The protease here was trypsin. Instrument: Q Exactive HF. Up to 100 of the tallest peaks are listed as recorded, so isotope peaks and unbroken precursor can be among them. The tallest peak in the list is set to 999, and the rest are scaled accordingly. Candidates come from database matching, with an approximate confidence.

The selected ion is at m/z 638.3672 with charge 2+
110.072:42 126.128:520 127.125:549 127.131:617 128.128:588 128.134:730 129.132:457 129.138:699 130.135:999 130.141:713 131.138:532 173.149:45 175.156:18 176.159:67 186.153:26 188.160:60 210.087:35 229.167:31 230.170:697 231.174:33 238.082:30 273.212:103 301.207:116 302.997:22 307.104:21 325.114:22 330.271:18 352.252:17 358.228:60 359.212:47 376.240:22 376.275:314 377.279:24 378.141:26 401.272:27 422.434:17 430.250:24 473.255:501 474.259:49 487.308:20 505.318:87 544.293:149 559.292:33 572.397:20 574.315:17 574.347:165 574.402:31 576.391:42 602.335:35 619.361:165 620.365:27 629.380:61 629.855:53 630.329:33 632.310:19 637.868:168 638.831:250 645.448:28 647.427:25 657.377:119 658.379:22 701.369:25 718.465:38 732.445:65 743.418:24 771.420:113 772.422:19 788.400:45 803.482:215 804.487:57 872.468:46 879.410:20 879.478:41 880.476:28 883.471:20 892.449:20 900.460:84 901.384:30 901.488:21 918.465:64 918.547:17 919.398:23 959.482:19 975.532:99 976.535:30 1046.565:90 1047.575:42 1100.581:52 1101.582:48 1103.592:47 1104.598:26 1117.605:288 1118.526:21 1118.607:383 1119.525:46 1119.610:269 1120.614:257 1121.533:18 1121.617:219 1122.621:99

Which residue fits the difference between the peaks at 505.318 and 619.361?
The residue mass of asparagine (N) is 114.043, which matches the gap of 114.043.

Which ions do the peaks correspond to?
376.275 is y(1) | 505.318 is y(2) | 619.361 is y(3) | 732.445 is y(4) | 803.482 is y(5) | 975.532 is y(7) | 301.207 is b(1) | 358.228 is b(2) | 473.255 is b(3) | 544.293 is b(4) | 657.377 is b(5) | 771.420 is b(6) | 900.460 is b(7) | 487.308 is y(2)-H2O | 602.335 is y(3)-NH3 | 901.488 is y(6)-NH3 | 273.212 is a(1) | 629.380 is a(5) | 872.468 is a(7) | 629.855 is precursor-NH3++ | 230.170 is whole tag | 126.128 is reporter ion | 127.125 is reporter ion | 127.131 is reporter ion | 128.128 is reporter ion | 128.134 is reporter ion | 129.132 is reporter ion | 129.138 is reporter ion | 130.135 is reporter ion | 130.141 is reporter ion | 131.138 is reporter ion | 231.174 is whole tag isotope | 377.279 is y(1) isotope | 474.259 is b(3) isotope | 620.365 is y(3) isotope | 658.379 is b(5) isotope | 772.422 is b(6) isotope | 804.487 is y(5) isotope | 976.535 is y(7) isotope

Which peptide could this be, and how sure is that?
[+229.1629]-AGDALNEK[+229.1629]
Reliability: confident

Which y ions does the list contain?
y1, y2, y3, y4, y5 and y7.

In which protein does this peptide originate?
Nebulin (NEB, F6U1P4), residues 1215 to 1222.